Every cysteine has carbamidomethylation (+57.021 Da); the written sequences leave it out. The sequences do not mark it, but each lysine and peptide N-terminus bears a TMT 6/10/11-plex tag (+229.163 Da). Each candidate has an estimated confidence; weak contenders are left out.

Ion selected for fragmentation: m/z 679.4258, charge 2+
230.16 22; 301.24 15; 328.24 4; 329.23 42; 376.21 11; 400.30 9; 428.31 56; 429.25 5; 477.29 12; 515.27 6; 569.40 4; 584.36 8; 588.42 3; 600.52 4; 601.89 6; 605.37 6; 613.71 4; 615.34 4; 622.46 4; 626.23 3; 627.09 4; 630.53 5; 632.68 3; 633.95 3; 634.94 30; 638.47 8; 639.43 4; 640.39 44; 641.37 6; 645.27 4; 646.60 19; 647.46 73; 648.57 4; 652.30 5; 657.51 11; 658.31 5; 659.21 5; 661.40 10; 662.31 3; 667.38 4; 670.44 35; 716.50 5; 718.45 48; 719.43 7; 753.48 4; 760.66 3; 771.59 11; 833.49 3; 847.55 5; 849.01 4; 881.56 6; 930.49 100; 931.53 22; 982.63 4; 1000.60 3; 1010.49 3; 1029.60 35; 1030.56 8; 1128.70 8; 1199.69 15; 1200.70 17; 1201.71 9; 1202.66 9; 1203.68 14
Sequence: VVPDLQTK
Confidence in the match: near certain
Modifications: only the fixed ones; Elemental formula: C56[13C]8H110N12[15N]2O17; Calculated monoisotopic mass: 1356.8382 Da; Precursor error: -0.9 ppm; Bonds covered: 7 of 7; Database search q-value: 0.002; Neutral mass: 1356.837 Da; Cleavage: one end was not made by the enzyme
Labelled peaks: 376.21 -> y(1), 477.29 -> y(2), 605.37 -> y(3), 718.45 -> y(4), 833.49 -> y(5), 930.49 -> y(6), 1029.60 -> y(7), 515.27 -> y(7)++, 329.23 -> b(1), 428.31 -> b(2), 640.39 -> b(4), 753.48 -> b(5), 881.56 -> b(6), 982.63 -> b(7), 588.42 -> y(3)-NH3, 622.46 -> b(4)-H2O, 301.24 -> a(1), 400.30 -> a(2), 670.44 -> p-H2O++, 429.25 -> b(2) 13C, 641.37 -> b(4) 13C, 719.43 -> y(4) 13C, 931.53 -> y(6) 13C, 1030.56 -> y(7) 13C

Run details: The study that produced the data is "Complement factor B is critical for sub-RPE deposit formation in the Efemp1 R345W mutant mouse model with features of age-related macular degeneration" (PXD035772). Sample: Mus musculus. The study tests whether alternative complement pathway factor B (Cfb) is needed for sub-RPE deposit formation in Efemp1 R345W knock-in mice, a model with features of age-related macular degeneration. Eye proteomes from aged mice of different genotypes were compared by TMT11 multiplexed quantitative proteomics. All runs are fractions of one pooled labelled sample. Proteolysis: trypsin. Instrument = Orbitrap Fusion Lumos; fragmentation = CID. Fragment masses are of low resolution, good to about 0.5 m/z.